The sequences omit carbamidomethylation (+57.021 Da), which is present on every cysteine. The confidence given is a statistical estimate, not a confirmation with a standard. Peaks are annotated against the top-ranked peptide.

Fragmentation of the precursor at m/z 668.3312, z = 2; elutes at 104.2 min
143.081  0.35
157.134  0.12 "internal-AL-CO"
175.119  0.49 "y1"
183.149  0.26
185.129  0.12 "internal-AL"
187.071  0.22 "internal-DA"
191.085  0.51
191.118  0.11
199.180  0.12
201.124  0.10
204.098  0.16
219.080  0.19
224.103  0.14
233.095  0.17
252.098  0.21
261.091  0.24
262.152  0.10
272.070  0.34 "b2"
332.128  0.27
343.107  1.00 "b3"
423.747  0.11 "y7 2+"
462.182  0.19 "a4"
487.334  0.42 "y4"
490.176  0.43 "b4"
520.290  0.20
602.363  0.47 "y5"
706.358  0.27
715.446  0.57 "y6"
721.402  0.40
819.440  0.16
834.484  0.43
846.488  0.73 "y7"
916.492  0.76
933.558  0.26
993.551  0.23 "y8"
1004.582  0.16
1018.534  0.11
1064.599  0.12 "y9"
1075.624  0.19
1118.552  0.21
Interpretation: [-17.0265]-QCAFMLDALKR (confidence 0.99)
Explained intensity: 48%; Protein: Aminotransferase family protein (Rmet_2513, Q1LKD6); Position in protein: 300-310; Observed mass: 1334.648 Da
Probable co-eluting peptide: SMSDPIADMLTR, 2+, precursor 668.81. Ions: 219.080 is b2; 520.290 is y4; 706.358 is y6; 819.440 is y7; 916.492 is y8; 1118.552 is y10

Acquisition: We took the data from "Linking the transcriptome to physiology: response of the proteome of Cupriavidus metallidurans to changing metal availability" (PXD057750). The specimen is from Cupriavidus metallidurans CH34. The sample: medium: Tris-buffered mineral salt medium with sodium gluconate. Proteins were cut into peptides with trypsin. Instrument: Orbitrap Exploris 480; fragmentation: HCD.